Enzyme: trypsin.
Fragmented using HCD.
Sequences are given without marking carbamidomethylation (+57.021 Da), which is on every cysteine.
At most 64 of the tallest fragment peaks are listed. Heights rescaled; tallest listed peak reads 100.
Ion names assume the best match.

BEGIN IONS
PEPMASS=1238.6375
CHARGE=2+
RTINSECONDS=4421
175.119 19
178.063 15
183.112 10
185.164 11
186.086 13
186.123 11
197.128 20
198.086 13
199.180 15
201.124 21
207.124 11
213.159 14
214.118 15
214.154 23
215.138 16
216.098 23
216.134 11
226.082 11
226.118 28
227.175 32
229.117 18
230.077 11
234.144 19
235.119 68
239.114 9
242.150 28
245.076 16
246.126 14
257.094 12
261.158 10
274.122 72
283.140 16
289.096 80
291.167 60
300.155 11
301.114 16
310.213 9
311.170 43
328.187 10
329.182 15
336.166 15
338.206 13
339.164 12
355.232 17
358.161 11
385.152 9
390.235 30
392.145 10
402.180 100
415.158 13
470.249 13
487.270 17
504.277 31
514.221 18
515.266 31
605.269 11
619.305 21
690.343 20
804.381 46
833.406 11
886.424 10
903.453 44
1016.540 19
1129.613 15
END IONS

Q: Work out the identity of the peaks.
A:
- y2 +SK, 234.14
- y3 +G, 291.17
- y4 +V, 390.24
- y5 +N, 504.28
- y6 +D, 619.31
- y7 +A, 690.34
- y8 +N, 804.38
- y9 +V, 903.45
- y10 +I, 1016.54
- y11 +L, 1129.61
- b2 +LC, 274.12
- b3 +Q, 402.18
- b4 +L, 515.27
- y2-H2O, 216.13
- y9-NH3, 886.42
- b3-NH3, 385.15
- a2, 246.13
- a4, 487.27
- internal-NAD, 301.11
- internal-SQI-H2O, 311.17
- internal-SQI, 329.18
- internal-QLL, 355.23
- internal-LDE, 358.16
- internal-DEF, 392.15
- internal-NADN, 415.16

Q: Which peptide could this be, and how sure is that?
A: LCQLLDEFSQILIVNADNVGSK - 99%

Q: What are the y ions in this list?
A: y2, y3, y4, y5, y6, y7, y8, y9, y10 and y11.